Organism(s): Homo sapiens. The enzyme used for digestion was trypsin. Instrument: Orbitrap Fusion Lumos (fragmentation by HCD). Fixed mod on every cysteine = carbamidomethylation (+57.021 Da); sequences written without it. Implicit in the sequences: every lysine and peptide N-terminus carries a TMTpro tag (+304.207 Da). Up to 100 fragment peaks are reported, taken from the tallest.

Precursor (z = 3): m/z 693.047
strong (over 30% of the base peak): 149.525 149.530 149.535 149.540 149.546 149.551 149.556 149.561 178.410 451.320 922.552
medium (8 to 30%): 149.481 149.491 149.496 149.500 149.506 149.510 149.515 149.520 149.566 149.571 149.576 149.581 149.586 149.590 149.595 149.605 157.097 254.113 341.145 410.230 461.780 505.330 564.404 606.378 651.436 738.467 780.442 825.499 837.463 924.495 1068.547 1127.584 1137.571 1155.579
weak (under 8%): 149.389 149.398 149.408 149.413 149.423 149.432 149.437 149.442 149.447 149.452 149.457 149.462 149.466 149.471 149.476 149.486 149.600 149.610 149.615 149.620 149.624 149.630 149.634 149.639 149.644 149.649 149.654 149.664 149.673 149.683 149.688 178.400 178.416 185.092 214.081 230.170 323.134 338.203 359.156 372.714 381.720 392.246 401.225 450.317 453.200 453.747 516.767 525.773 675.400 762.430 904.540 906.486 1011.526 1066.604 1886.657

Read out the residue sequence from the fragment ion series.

The precursor ion (m/z 693.047, charge 3+) has a neutral mass of 2076.119 Da.

Reading from the C-terminal end, the y series starts at water plus a proton (19.018):
y1 451.320: +432.302 = K(+304.21)
y2 564.404: +113.084 = L/I
y3 651.436: +87.032 = S
y4 738.467: +87.031 = S
y5 825.499: +87.032 = S
y6 922.552: +97.053 = P
y8 1066.604: +144.052 = a mass that would fit G + S
Last y -> MH+ (whole peptide): 1010.52 = an unresolved gap

Starting from a proton (1.007), the b series reads from the N-terminus:
b1 392.246: +391.239 = S with the terminal +304.21
b2 505.330: +113.084 = L/I
b3 606.378: +101.048 = T
b5 780.442: +174.064 = a mass that would fit S + S
b6 837.463: +57.021 = G
b7 924.495: +87.032 = S
b8 1011.526: +87.031 = S
b9 1068.547: +57.021 = G
b10 1155.579: +87.032 = S

So far the sequence reads SLT[174.064]GSSGSPSSSLK, with masses in place of the unread parts. L is written for L/I.

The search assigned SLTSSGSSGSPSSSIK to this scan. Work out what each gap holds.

174.064 Da is SS, whose residues add up to 174.064.
Total: 2076.120 Da calculated, 2076.119 Da from the precursor.

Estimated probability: 99%
Marked peaks: {"359.156": "internal SPSS", "392.246": "b1+", "451.320": "y1+", "461.780": "y6++", "505.330": "b2+", "564.404": "y2+", "606.378": "b3+", "651.436": "y3+", "675.400": "b4-H2O+", "738.467": "y4+", "762.430": "b5-H2O+", "780.442": "b5+", "825.499": "y5+", "837.463": "b6+", "904.540": "y6-H2O+", "906.486": "b7-H2O+", "922.552": "y6+", "924.495": "b7+", "1011.526": "b8+", "1066.604": "y8+", "1068.547": "b9+", "1127.584": "a10+", "1137.571": "b10-H2O+", "1155.579": "b10+"}